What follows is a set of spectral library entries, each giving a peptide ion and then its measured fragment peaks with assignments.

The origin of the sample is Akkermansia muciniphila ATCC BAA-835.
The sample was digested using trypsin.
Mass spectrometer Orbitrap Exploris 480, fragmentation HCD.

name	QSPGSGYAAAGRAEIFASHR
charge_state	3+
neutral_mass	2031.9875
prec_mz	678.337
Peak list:
(101.045,1)
(101.055,3)
(101.072,3) [a1]
(101.101,2)
(101.110,3)
(110.071,2) [imm H]
(126.055,4)
(127.087,2) [internal-PG-28]
(129.102,4)
(136.075,3) [imm Y]
(155.081,5) [internal-PG]
(170.092,11)
(171.076,10)
(175.119,9) [y1]
(188.103,13) [a2]
(198.087,17) [b2-18]
(199.072,3) [b2-17]
(214.119,4) [internal-AAA]
(216.098,12) [b2]
(235.143,2)
(242.114,4) [internal-SPG]
(278.113,2)
(296.126,1) [b3-17]
(299.134,2) [internal-PGSG]
(353.145,2) [b4-17]
(434.203,4)
(440.179,2) [b5-17]
(462.196,2) [internal-PGSGY]
(470.248,1) [y4]
(479.188,4)
(533.231,2)
(572.306,4) [y10^2]
(600.637,10)
(606.640,47) [y18^3]
(607.821,7) [y11^2]
(617.314,3) [y5]
(635.652,3) [y19^3]
(643.342,14) [y12^2]
(660.285,2)
(660.651,2)
(661.263,3)
(662.327,3)
(666.333,4)
(666.661,7)
(670.348,2) [y13-17^2]
(672.334,33) [precursor-18^3]
(730.400,3) [y6]
(760.392,11) [y14^2]
(788.902,24) [y15^2]
(823.413,1) [y16-18^2]
(823.913,3) [y16-17^2]
(832.419,18) [y16^2]
(851.923,2) [y17-18^2]
(859.444,1) [y7]
(860.931,30) [y17^2]
(879.947,1)
(900.454,3) [y18-18^2]
(900.947,8) [y18-17^2]
(909.458,100) [y18^2]
(930.480,2) [y8]
(952.975,6) [y19^2]
(953.469,7) [y19^2 iso1]
(954.490,1)
(958.481,1)
Confidence: confident